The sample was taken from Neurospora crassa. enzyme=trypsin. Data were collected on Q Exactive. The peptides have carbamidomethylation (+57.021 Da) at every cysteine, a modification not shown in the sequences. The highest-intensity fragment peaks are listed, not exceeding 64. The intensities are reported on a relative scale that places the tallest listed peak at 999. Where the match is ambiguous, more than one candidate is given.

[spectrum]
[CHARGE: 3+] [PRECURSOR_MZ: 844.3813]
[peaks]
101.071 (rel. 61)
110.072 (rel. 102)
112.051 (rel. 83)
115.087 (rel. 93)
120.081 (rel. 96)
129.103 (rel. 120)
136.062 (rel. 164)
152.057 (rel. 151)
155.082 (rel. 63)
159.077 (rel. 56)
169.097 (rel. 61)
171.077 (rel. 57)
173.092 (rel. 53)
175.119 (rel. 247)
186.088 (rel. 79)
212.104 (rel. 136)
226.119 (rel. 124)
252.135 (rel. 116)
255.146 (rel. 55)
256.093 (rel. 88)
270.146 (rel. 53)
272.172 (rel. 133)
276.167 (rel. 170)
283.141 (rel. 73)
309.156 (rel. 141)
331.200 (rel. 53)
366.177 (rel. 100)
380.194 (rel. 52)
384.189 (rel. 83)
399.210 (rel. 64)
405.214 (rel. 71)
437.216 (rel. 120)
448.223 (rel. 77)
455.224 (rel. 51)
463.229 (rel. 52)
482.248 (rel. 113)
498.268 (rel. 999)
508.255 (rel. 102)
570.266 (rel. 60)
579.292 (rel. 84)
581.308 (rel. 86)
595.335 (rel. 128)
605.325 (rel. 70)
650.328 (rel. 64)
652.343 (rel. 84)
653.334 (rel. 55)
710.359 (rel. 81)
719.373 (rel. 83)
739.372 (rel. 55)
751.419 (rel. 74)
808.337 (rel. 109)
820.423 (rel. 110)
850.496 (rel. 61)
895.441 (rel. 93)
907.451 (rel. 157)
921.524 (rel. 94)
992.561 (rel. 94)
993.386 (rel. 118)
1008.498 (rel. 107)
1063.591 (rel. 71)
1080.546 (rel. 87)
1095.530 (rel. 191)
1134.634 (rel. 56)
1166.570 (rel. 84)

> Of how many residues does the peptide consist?
Length: 23 residues.

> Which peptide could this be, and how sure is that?
RQNT(ph)LDGQVDGTASTSTNSIETR (99%)

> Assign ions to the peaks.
{"y1": 175.12, "y2": 276.17, "y3": 405.21, "y5": 605.33, "y6": 719.37, "y7": 820.42, "y8": 907.45, "y9": 1008.50, "y10": 1095.53, "y11": 1166.57, "b3": 399.21, "b6": 808.34, "b4-H3PO4": 482.25, "b5-H3PO4": 595.34, "b6-H3PO4": 710.36, "b7-H3PO4^2": 384.19, "b8-H3PO4": 895.44, "b8-H3PO4^2": 448.22, "Q immonium": 101.07}

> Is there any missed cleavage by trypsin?
1, after R1.

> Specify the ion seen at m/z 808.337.
The peak at m/z 808.337 is assigned to b6, which represents the first 6 residues (RQNTLD), charge 1+.

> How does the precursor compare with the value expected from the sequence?
theoretical_mz=844.3838; error=-3.0 ppm.

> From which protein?
NAD kinase/ATP NAD kinase (NCU03741, Q1K7X2), residues 77 to 99.